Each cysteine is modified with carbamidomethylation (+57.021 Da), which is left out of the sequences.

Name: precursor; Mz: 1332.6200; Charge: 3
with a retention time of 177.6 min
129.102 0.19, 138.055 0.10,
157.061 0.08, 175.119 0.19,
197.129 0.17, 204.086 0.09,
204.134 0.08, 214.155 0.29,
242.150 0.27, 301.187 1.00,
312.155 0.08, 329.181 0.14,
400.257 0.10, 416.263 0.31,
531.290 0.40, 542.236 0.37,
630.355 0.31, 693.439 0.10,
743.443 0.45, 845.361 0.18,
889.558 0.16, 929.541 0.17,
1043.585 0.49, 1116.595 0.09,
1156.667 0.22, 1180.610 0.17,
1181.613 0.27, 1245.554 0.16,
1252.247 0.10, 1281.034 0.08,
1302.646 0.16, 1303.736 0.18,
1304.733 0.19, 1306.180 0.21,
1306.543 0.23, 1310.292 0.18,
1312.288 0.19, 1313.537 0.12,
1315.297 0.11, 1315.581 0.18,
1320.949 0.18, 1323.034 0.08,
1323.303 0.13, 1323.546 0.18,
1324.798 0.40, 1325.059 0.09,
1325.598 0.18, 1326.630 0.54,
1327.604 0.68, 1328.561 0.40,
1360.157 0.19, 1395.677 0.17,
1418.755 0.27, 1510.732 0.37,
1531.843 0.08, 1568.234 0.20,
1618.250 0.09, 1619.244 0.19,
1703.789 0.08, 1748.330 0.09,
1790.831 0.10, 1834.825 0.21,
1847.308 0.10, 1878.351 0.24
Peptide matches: {"QLSSSSGNTDTQADEDERAQESQIDFLNSVIVDLQR": "90%"}
Modified residues: none
Molecular formula: C163H263N49O68
Precursor neutral mass: 3994.838 Da
Order not shown by the fragments: Q1-L2, G7-N8, T9-Q12, E15-D16, E17-Q23, S29-V30, L34-Q35
Assigned peaks: 175.119 y1 +R, 416.263 y3 +LQ, 531.290 y4 +D, 630.355 y5 +V, 743.443 y6 +I, 929.541 y8 +SV, 1043.585 y9 +N, 1156.667 y10 +L, 1303.736 y11 +F, 1418.755 y12 +D, 1531.843 y13 +I, 1180.610 y20++, 1302.646 y22++ +ED, 1360.157 y23++ +D, 1395.677 y24++ +A, 1618.250 y28++, 1703.789 y30++ +GN, 1252.247 y34+++, 242.150 b2 +QL, 329.181 b3 +S, 1790.831 b33++, 312.155 b3-NH3, 845.361 b9-NH3, 1281.034 b24-NH3++, 214.155 a2, 301.187 a3, 1326.630 precursor-H2O+++, 1304.733 y11 13C

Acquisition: Derived from Homo sapiens. Conditions of this sample: strain: K562; material: cytoplasmic fraction; extract: total protein; method: nanoLC-MS/MS Q Exactive Plus, data-dependent. Digestion enzyme: trypsin. The method of fragmentation was HCD.